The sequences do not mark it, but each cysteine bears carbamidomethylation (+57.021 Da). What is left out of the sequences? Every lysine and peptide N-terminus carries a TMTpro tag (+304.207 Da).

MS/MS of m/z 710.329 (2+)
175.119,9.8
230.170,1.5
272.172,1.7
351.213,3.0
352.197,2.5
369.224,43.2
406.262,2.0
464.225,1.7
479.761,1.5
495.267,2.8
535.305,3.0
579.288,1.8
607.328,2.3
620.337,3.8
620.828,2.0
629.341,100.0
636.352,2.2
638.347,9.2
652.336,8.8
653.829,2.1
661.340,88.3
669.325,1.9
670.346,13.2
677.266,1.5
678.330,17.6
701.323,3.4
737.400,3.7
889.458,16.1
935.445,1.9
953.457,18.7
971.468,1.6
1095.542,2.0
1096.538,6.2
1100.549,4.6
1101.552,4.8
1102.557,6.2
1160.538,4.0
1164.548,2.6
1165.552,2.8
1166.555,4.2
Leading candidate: TETTM(ox)S(ph)PPR (near certain)
Calculated monoisotopic mass: 1418.6437 Da | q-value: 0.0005 | Protein match: Zinc finger protein 646 (ZNF646, O15015) | Organism: Homo sapiens | Observed mass: 1418.643 Da
Peaks accounted for:
661.340 precursor-H3PO4²⁺
369.224 y3
953.457 b6-H3PO4
678.330 precursor-CH4SO²⁺
175.119 y1
737.400 b4
701.323 precursor-H2O²⁺
535.305 b2
351.213 y3-H2O
352.197 y3-NH3
636.352 b3
406.262 b1
272.172 y2

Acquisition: Taxon: Homo sapiens. Conditions of this sample: run type: fraction series; extract: Fe-NTA phosphopeptide enrichment; fraction: 19. The protein sample was treated with trypsin for digestion. Peptides were fragmented with HCD and the spectra were recorded on Orbitrap Ascend.